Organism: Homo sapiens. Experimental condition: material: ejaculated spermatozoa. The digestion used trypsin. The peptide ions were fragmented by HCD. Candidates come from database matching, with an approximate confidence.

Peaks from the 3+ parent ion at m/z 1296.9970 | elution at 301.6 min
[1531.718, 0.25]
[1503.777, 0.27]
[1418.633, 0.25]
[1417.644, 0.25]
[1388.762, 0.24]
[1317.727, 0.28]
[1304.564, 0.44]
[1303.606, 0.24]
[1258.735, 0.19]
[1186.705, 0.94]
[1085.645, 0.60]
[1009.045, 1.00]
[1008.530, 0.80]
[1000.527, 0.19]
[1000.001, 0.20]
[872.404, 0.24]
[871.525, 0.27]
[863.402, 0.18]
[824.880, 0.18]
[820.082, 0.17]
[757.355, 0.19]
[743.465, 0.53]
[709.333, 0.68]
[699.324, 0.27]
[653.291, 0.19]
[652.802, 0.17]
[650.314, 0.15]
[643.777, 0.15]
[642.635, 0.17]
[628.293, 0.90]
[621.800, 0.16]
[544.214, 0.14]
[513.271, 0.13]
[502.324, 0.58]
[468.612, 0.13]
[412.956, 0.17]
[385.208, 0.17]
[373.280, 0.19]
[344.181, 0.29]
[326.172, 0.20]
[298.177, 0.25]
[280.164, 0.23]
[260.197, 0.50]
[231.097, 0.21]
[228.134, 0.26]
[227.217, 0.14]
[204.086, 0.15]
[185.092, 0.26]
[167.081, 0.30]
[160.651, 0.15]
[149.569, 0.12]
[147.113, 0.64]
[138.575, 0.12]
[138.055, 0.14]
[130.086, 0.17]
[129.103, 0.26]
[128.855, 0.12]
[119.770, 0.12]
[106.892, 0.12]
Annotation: 147.113 = y1, 260.197 = y2, 373.280 = y3, 502.324 = y4, 743.465 = y6, 871.525 = y7, 1085.645 = y9, 1186.705 = y10, 1317.727 = y11, 1388.762 = y12, 1008.530 = y18++, 228.134 = b2, 1304.564 = b11, 1417.644 = b12, 709.333 = b12++, 129.103 = y1-H2O, 130.086 = y1-NH3, 643.777 = b11-H2O++, 757.355 = b13-NH3++, 872.404 = b15-NH3++, 167.081 = int(SP-H2O), 185.092 = int(SP), 231.097 = int(TE), 280.164 = int(IPS-H2O), 298.177 = int(IPS), 326.172 = int(PEV), 344.181 = int(ITE), 385.208 = int(PSLS), 628.293 = int(PSLSQD)
Candidate: LNSPEVC(+57.02)HFGYIITEIPSLSQDAMTTLQQIELIK
Posterior probability: 90%
Other possibilities: n/a
Molecular formula: C173H278N42O55S2
Mass error: +0.1 ppm
Matched intensity: 65%
Backbone bonds with an ion: 14 of 33
Order not shown by the fragments: L1-N2, S3-Y11, I13-I16, P17-D22, T26-L27, Q29-I30